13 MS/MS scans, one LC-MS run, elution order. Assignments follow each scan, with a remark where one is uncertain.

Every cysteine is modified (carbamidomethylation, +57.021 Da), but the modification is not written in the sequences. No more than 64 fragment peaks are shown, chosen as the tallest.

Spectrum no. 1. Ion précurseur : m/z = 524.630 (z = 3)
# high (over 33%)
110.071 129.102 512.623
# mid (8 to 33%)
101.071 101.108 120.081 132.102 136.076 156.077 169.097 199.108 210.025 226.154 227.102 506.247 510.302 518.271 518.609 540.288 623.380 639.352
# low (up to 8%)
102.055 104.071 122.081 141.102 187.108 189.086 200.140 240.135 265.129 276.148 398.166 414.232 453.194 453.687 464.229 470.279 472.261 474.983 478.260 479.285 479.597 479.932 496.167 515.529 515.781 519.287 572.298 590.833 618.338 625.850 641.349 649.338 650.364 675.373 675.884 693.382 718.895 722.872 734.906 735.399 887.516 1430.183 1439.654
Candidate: no peptide assigned

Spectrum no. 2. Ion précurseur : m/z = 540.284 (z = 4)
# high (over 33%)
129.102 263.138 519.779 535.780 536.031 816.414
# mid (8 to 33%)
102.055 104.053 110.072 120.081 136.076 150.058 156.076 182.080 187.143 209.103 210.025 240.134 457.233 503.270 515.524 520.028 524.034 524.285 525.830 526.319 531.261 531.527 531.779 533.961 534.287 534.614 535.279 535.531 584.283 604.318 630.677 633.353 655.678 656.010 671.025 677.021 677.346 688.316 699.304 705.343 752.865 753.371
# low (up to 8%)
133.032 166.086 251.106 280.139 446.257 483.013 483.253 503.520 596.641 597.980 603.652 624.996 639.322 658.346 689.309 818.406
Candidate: no confident match

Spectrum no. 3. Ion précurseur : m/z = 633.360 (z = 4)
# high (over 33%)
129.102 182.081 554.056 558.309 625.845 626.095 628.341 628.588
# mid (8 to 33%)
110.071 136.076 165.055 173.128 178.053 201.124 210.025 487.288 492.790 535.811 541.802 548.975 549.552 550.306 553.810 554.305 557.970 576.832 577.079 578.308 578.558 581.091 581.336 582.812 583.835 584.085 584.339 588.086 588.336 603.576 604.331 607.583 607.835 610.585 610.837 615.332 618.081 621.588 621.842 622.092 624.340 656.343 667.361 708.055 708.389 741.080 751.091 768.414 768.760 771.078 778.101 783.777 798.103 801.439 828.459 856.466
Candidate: no peptide assigned

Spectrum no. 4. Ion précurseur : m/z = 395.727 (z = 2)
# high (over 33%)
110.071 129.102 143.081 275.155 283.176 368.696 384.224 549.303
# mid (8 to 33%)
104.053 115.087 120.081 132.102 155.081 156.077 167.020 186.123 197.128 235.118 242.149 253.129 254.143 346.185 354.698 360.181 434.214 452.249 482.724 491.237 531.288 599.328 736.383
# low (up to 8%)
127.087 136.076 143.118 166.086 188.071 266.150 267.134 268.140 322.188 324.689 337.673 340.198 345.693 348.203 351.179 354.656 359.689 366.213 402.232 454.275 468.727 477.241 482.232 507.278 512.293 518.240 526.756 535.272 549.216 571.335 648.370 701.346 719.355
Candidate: AAVPGKTF
Confidence: 0.90
Molecular formula: C37H59N9O10
Theoretical neutral mass: 789.4385 Da
Explained intensity: 39%
Stretches of unproven order: G5-K6
Peak identities: y1+ (166.086) | y2+ (267.134) | y4+ (452.249) | y5+ (549.303) | y5++ (275.155) | y6+ (648.370) | y6++ (324.689) | b2+ (143.081) | b3+ (242.149) | y5-H2O+ (531.288) | y5-H2O++ (266.150) | a2+ (115.087) | internal PGK (283.176) | internal PGKT (384.224) | imm. F (120.081)

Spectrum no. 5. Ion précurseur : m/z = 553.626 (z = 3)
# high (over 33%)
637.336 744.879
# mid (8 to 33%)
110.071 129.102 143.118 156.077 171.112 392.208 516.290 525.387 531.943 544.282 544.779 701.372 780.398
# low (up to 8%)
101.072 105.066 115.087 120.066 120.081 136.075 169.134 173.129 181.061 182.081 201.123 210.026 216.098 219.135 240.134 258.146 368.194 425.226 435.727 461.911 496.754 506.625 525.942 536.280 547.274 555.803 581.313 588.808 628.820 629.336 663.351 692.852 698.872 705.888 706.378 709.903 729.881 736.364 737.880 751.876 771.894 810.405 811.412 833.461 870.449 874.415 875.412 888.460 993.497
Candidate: VASQPALQGPERRSY
Confidence: 0.99
Molecular formula: C71H115N23O23
Theoretical neutral mass: 1657.8536 Da
Explained intensity: 56%
Stretches of unproven order: A6-L7, Q8-E11, R12-S14
Peak identities: y1+ (182.081) | y4+ (581.313) | y8++ (496.754) | y10++ (588.808) | y11++ (637.336) | y12++ (701.372) | y13++ (744.879) | y14++ (780.398) | b2+ (171.112) | b3+ (258.146) | y9-H2O++ (544.282) | y9-NH3++ (544.779) | y11-NH3++ (628.820) | y12-NH3++ (692.852) | y13-NH3++ (736.364) | y14-NH3++ (771.894) | b3-H2O+ (240.134) | b4-H2O+ (368.194) | b6-H2O+ (536.280) | a2+ (143.118) | internal SQ (216.098) | imm. Q (101.072) | imm. Y (136.075)

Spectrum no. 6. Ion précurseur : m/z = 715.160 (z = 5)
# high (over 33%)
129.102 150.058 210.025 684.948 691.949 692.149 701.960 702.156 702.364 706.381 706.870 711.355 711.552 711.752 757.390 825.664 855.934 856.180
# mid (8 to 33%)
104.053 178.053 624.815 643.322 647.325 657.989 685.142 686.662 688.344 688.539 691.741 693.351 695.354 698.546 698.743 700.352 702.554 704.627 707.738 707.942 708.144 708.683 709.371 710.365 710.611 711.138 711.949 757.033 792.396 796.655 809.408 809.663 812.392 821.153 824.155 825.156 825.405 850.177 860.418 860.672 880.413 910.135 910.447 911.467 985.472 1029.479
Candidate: unidentified

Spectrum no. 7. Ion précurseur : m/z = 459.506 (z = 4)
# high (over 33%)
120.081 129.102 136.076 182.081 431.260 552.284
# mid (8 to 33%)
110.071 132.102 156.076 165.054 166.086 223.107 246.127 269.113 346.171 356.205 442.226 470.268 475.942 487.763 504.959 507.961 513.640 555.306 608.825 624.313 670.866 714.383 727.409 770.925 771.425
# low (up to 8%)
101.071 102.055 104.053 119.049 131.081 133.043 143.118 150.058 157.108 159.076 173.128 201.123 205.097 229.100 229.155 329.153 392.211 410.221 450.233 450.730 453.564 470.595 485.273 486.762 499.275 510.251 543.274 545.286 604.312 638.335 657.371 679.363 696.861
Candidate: KEQKNRDLKEALISY
Confidence: 0.90
Molecular formula: C80H135N23O26
Theoretical neutral mass: 1833.9949 Da
Explained intensity: 21%
Stretches of unproven order: K1-D7, L8-A11
Peak identities: y1+ (182.081) | y2+ (269.113) | b7++ (450.233) | b11++ (670.866) | b12++ (727.409) | b12+++ (485.273) | imm. Q (101.071) | imm. E (102.055) | imm. Y (136.076)

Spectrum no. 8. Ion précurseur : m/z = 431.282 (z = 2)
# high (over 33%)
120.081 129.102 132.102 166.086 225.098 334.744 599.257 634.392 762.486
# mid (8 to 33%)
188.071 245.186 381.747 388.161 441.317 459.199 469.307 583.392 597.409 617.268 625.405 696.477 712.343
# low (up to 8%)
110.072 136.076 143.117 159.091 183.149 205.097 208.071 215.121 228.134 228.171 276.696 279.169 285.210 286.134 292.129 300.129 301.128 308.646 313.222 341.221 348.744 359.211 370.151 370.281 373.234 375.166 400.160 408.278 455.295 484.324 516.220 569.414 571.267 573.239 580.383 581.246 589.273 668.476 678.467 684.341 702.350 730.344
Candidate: VKKIGGIF
Confidence: 0.60
Peak identities: y1+ (166.086) | y2+ (279.169) | y6+ (634.392) | y7+ (762.486) | y7++ (381.747) | b2+ (228.171) | b6+ (583.392) | b7+ (696.477) | b7++ (348.744) | y7-NH3++ (373.234) | b7-H2O+ (678.467) | a7+ (668.476) | internal IGG (228.134) | internal IGGI (341.221) | internal KKI (370.281) | imm. F (120.081)

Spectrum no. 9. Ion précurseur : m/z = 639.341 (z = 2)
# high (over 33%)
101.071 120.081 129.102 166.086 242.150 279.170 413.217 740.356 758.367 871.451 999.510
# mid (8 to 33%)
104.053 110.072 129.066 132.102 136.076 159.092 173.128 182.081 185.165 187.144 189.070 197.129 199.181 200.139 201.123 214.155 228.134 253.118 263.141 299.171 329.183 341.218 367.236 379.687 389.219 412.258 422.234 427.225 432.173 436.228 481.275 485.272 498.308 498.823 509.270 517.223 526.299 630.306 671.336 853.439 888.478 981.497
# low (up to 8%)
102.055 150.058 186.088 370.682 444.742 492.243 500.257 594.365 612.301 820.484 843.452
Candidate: AGIKDGESLQLF
Confidence: 0.99
Molecular formula: C57H92N14O19
Theoretical neutral mass: 1276.6663 Da
Explained intensity: 58%
Stretches of unproven order: A1-G2, K4-D5, G6-E7
Peak identities: y1+ (166.086) | y2+ (279.170) | b2+ (129.066) | b3+ (242.150) | b5+ (485.272) | b7+ (671.336) | b8+ (758.367) | b8++ (379.687) | b9+ (871.451) | b9++ (436.228) | b10+ (999.510) | b10++ (500.257) | y3-H2O+ (389.219) | b8-H2O+ (740.356) | b8-H2O++ (370.682) | b9-H2O+ (853.439) | b9-H2O++ (427.225) | b10-H2O+ (981.497) | a2+ (101.071) | a3+ (214.155) | a9+ (843.452) | internal SL-CO (173.128) | internal SL (201.123) | internal SLQ (329.183) | imm. E (102.055) | imm. F (120.081)

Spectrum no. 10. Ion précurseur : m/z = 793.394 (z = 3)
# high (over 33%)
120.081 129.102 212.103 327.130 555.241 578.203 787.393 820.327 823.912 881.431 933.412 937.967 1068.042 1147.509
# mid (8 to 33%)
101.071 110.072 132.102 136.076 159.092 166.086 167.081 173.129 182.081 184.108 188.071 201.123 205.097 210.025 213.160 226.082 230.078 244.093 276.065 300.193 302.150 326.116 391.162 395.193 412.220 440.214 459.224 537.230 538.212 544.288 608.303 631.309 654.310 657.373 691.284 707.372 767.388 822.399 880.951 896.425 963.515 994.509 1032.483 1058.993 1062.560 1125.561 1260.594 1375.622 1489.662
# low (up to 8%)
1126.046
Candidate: QDFIIDSREPDATTRVCELL
Confidence: 0.90
Molecular formula: C101H164N28O36S
Theoretical neutral mass: 2377.1584 Da
Explained intensity: 29%
Stretches of unproven order: S7-D11, A12-L19
Peak identities: y1+ (132.102) | y9+ (1062.560) | y14++ (823.912) | y15++ (881.431) | y16++ (937.967) | y17++ (994.509) | y18++ (1068.042) | y19++ (1125.561) | b2+ (244.093) | b3+ (391.162) | b2-H2O+ (226.082) | b18-NH3++ (1058.993) | a1+ (101.071) | prec-H2O+++ (787.393) | imm. F (120.081)

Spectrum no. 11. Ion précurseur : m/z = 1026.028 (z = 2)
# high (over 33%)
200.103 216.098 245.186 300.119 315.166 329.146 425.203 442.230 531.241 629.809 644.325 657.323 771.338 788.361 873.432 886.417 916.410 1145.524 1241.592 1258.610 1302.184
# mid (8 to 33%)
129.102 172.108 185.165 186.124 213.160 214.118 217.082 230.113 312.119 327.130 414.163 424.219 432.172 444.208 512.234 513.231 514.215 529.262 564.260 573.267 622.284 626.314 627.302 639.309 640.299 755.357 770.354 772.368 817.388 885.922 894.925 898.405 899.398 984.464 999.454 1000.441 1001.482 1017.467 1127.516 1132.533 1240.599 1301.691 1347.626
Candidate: unknown

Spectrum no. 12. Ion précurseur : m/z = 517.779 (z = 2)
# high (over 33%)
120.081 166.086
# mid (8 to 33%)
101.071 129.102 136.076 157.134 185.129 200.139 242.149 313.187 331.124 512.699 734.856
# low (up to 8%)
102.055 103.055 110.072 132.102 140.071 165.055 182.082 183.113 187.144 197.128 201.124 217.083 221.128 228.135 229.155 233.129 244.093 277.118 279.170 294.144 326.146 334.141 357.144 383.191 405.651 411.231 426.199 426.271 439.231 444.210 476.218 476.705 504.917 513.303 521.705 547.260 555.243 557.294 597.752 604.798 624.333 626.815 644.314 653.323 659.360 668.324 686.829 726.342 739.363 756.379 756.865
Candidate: ALQISENLF
Confidence: 0.95
Molecular formula: C47H75N11O15
Theoretical neutral mass: 1033.5444 Da
Explained intensity: 62%
Stretches of unproven order: A1-L2, E6-N7
Peak identities: y1+ (166.086) | y2+ (279.170) | b2+ (185.129) | b3+ (313.187) | b4+ (426.271) | b5+ (513.303) | b6-H2O+ (624.333) | b7-NH3+ (739.363) | a2+ (157.134) | internal IS-H2O (183.113) | internal NL-CO (200.139) | internal IS (201.124) | internal SE (217.083) | internal NL (228.135) | internal LQ (242.149) | internal EN (244.093) | internal SEN (331.124) | internal ISEN (444.210) | imm. Q (101.071) | imm. E (102.055) | imm. F (120.081)

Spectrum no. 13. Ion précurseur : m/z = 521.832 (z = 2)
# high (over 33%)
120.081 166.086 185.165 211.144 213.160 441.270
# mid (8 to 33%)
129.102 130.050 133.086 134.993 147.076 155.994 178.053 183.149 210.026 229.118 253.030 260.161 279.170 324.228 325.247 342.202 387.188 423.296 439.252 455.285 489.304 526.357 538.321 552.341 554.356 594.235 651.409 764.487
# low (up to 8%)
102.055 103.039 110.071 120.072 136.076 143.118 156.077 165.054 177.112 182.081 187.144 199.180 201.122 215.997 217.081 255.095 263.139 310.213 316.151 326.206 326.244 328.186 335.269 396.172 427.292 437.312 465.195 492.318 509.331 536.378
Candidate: LDILVPILF
Confidence: 0.60
Could also be: VILDIPLLF (0.30)
Peak identities for the leading candidate: y1+ (166.086) | y2+ (279.170) | y4+ (489.304) | b2+ (229.118) | b3+ (342.202) | b4+ (455.285) | b5+ (554.356) | b6+ (651.409) | b7+ (764.487) | a2+ (201.122) | a4+ (427.292) | a5+ (526.357) | internal LVP (310.213) | internal PIL (324.228) | internal ILV (326.244) | internal ILVP (423.296) | internal DILV (441.270) | imm. F (120.081)

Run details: The biological source of the sample is Homo sapiens. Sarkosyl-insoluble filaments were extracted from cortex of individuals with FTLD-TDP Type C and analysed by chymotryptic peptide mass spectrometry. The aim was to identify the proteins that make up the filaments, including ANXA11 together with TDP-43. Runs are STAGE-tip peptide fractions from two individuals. Experimental condition: material: prefrontal cortex, sarkosyl-insoluble filament extract; clinical group: FTLD-TDP type C; extract: sarkosyl-insoluble, chymotrypsin digest; fraction: 3. Protein cleavage by chymotrypsin. Setup: Q Exactive Plus, HCD.